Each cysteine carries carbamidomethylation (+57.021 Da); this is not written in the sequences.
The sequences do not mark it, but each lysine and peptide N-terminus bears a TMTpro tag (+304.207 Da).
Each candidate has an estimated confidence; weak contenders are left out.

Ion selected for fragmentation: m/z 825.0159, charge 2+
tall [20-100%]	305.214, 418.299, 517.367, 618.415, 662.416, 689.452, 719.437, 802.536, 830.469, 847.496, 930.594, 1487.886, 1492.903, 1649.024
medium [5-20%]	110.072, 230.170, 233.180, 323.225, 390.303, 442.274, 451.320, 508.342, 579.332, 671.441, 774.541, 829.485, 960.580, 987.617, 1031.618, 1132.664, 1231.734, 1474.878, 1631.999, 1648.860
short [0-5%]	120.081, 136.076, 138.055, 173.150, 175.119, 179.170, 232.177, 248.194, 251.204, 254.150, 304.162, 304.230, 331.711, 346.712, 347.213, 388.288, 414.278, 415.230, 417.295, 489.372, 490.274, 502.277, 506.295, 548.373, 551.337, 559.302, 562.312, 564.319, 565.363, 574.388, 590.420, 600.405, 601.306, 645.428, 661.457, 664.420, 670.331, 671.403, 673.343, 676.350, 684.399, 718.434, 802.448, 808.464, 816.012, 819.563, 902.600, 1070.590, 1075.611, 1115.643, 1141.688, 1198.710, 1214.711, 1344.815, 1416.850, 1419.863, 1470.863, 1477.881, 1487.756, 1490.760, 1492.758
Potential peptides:
1. IVTAIQGPGGK	confident, 99%
Mods: only the fixed ones
Explained intensity: 71%
Bond coverage: 10 of 10
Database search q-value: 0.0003
From protein: Isocitrate dehydrogenase [NAD] subunit, mitochondrial (IDH3A, A0A9F3QTZ4)
Protein positions: 67-77
Taxon: Python bivittatus
Observed mass: 1648.017 Da
Residues whose order the peaks leave open: none
Annotation: 305.214: cleaved tag, 390.303: a1, 418.299: b1, 451.320: y1, 489.372: a2, 508.342: y2, 517.367: b2, 565.363: y3, 590.420: a3, 600.405: b3-H2O, 618.415: b3, 661.457: a4, 662.416: y4, 671.441: b4-H2O, 689.452: b4, 719.437: y5, 774.541: a5, 802.536: b5, 816.012: parent-H2O++, 830.469: y6-NH3, 847.496: y6, 902.600: a6, 930.594: b6, 960.580: y7, 987.617: b7, 1031.618: y8, 1115.643: y9-NH3, 1132.664: y9, 1141.688: b9, 1198.710: b10, 1214.711: y10-NH3, 1231.734: y10, 1649.024: parent

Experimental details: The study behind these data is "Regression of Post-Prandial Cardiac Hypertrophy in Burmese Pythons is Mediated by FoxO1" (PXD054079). Sample source (organism): Python bivittatus. Sample conditions: material: heart ventricle tissue; mixed: pooled feeding timepoints (TMT multiplex). Enzyme used for proteolysis: trypsin. Run on Q Exactive HF-X. Charge deconvolution was applied to those fragments whose charge was readable.